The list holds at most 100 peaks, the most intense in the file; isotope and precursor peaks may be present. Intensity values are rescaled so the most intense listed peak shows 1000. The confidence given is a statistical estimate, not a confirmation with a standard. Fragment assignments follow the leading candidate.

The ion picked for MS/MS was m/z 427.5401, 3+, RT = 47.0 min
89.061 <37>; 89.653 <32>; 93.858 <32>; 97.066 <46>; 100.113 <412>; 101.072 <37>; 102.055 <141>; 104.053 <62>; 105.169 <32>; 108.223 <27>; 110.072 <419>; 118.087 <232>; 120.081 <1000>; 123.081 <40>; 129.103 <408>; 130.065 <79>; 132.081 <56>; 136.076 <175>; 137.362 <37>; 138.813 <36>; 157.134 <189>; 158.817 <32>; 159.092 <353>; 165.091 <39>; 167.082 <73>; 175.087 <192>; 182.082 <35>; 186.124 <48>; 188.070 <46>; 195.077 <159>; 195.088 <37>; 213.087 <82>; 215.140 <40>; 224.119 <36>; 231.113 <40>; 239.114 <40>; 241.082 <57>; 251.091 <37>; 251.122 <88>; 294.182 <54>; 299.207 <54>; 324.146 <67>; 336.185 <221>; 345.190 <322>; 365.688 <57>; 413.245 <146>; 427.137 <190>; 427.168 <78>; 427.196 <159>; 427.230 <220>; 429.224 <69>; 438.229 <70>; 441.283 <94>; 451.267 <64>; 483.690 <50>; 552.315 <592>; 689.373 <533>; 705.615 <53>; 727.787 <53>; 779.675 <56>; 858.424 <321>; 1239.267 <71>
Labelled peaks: a1 (102.055), imm(H) (110.072), imm(F) (120.081), imm(Y) (136.076), imm(W) (159.092), y1 (182.082), internal TI (215.140), internal HT (239.114), b2-H2O (241.082), internal WH (324.146), y5-H2O++ (336.185), y5++ (345.190), y6-H2O++ (429.224), y6++ (438.229), y3 (451.267), y4 (552.315), y5 (689.373), y6-NH3 (858.424)
Sequences that fit:
- EEFWHTIRY (confidence 99%)
Modifications: none | Calculated mass: 1279.5986 Da | Precursor error: -0.1 ppm | Backbone bonds with an ion: 5 of 8 | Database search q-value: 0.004 | Protein match: RWD domain-containing protein 2A (RWDD2A, Q9UIY3) | Position in protein: 205-213 | Species: Homo sapiens

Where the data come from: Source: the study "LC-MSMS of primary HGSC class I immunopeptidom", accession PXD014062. Taxon: Homo sapiens. Recorded for this sample: material: ovarian tumor tissue; clinical group: high-grade serous ovarian carcinoma; extract: MHC class I immunoprecipitated peptides (W6/32). Digestion enzyme: none used. The peptides were measured on Q Exactive HF.